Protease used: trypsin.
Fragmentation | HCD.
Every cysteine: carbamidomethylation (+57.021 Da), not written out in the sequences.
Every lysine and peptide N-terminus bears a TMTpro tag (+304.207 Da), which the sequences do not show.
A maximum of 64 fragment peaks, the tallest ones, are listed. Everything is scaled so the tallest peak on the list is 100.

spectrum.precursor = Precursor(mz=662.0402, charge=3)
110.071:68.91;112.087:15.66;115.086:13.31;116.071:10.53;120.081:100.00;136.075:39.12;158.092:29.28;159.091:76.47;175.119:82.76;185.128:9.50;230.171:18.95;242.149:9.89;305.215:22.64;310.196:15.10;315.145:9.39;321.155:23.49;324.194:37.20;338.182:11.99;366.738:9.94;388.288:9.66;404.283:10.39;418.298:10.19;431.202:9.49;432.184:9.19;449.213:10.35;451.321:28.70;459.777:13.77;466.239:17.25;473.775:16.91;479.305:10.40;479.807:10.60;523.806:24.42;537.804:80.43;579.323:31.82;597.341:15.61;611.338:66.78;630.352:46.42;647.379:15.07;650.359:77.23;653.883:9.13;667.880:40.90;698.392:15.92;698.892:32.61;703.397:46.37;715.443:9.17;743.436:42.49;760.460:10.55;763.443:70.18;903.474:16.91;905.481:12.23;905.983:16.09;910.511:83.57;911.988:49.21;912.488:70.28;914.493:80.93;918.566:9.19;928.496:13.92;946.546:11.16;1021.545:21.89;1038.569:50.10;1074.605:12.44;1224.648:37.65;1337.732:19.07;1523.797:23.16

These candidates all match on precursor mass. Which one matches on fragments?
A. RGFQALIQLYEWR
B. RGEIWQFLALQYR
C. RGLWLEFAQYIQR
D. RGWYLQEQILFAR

B = RGEIWQFLALQYR. b and y ions with a match: 2 for A, 21 for B, 4 for C and 3 for D.

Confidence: firm, 99%
Annotated peaks: immonium F = 120.08, y7 = 910.51, y1 = 175.12, b6++ = 537.80, y5 = 650.36, immonium W = 159.09, y6 = 763.44, b7++ = 611.34, y8 = 1038.57, b3-NH3 = 630.35, b9++ = 703.40, b4-NH3 = 743.44, b8++ = 667.88, immonium Y = 136.08, y9 = 1224.65, b3++ = 324.19, y4 = 579.32, y1-NH3 = 158.09, y2-NH3 = 321.16, y12 = 1523.80, intact tag = 305.22, y8-NH3 = 1021.55, y10 = 1337.73, y3 = 466.24, b5++ = 473.78, immonium R-NH3 = 112.09, b3 = 647.38, b6 = 1074.61, y2 = 338.18, b5 = 946.55, b4 = 760.46, y3-NH3 = 449.21, int. LQ = 242.15, int. LA = 185.13, int. WQ = 315.15